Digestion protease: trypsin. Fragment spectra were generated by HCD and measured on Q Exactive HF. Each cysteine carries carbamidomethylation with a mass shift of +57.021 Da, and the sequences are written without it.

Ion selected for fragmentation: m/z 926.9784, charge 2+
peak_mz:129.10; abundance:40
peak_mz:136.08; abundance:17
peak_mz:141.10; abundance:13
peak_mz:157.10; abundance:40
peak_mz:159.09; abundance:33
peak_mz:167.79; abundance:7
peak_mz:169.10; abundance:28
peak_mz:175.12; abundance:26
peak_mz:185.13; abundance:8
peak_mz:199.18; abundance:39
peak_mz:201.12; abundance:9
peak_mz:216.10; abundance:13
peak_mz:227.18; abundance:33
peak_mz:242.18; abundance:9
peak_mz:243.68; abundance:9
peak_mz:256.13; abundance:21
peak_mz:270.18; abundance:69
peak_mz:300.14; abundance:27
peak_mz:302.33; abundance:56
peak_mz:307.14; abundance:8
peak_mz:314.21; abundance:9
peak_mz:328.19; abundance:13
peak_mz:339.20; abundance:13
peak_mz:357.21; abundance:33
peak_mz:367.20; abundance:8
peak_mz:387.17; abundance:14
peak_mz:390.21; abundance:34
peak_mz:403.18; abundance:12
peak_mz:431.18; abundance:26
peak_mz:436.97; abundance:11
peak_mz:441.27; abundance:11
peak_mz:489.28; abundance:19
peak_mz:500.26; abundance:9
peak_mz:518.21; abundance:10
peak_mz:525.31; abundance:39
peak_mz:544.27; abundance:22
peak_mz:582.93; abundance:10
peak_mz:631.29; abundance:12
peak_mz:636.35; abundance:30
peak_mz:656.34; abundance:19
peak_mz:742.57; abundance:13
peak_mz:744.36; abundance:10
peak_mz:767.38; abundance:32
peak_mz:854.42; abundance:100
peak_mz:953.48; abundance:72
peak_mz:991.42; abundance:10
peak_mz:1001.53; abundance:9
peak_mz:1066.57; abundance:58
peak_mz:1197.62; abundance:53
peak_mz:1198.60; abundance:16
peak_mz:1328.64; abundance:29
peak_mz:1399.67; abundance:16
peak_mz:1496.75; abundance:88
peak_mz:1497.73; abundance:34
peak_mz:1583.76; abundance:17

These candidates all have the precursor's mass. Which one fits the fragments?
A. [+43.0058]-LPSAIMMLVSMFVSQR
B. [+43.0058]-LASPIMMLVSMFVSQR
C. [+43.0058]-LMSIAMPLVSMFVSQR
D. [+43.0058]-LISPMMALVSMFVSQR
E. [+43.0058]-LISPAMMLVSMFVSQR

[+43.0058]-LISPAMMLVSMFVSQR, labeled E. Matched b and y ions per candidate: 13 for A, 13 for B, 9 for C, 14 for D and 18 for E.

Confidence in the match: 0.90
Matched peaks: 129.10: a(1), 141.10: int PA-CO, 157.10: b(1), 169.10: int PA, 175.12: y(1), 201.12: int IS, 216.10: int SQ, 242.18: a(2), 256.13: int SPA, 270.18: b(2), 300.14: int PAM, 339.20: b(3)-H2O, 357.21: b(3), 387.17: int SPAM, 390.21: y(3), 431.18: int PAMM, 489.28: y(4), 525.31: b(5), 544.27: int PAMML, 636.35: y(5), 656.34: b(6), 767.38: y(6), 854.42: y(7), 953.48: y(8), 1066.57: y(9), 1197.62: y(10), 1328.64: y(11), 1399.67: y(12), 1496.75: y(13), 1583.76: y(14)